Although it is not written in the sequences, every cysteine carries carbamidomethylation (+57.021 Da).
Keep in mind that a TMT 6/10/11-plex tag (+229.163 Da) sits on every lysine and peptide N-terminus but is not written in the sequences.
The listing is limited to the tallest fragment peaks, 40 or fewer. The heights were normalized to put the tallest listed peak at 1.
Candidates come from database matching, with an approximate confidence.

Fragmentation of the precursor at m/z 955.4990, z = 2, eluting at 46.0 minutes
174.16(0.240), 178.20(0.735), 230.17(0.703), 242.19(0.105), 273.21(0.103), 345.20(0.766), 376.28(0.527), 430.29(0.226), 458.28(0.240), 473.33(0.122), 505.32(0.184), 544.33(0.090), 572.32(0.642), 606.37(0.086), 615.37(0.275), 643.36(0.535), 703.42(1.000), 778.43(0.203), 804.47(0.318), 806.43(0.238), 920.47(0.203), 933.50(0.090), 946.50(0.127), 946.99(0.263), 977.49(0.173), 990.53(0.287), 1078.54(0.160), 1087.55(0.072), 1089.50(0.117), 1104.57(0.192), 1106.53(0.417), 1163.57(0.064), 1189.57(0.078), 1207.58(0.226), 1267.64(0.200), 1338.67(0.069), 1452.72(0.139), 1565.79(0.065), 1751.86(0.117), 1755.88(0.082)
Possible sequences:
* DINAYNGETPTEK (99%)
Modified residues: only the fixed ones
Elemental formula: C77[13C]8H134N18[15N]2O29
Theoretical neutral mass: 1908.9835 Da
Explained intensity: 85%
Cleavages seen: 12 of 12
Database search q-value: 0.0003
From protein: Peroxiredoxin-6 (Prdx6, O08709)
Observed mass: 1908.983 Da
Fragment assignments: cleaved tag (230.17), b1 (345.20), y1 (376.28), a2 (430.29), b2 (458.28), y2 (505.32), a3 (544.33), b3 (572.32), y3 (606.37), a4 (615.37), b4 (643.36), y4 (703.42), a5 (778.43), y5 (804.47), b5 (806.43), b6 (920.47), y6 (933.50), p-H2O 2+ (946.50), p-NH3 2+ (946.99), b7 (977.49), y7 (990.53), a8 (1078.54), y8-NH3 (1087.55), b8-NH3 (1089.50), y8 (1104.57), b8 (1106.53), b9-H2O (1189.57), b9 (1207.58), y9 (1267.64), y10 (1338.67), y11 (1452.72), y12 (1565.79)

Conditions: This one is from Mus musculus. Recorded for this sample: run type: fraction series; material: liver; genotype: Hlcs floxed; time: 24 h fasted; tmt mix: eGFP-injected control and iCre-injected Hlcs liver knockout; fraction: 18. Digestion protease: trypsin. Mass spectrometer Orbitrap Fusion Lumos, fragmentation HCD.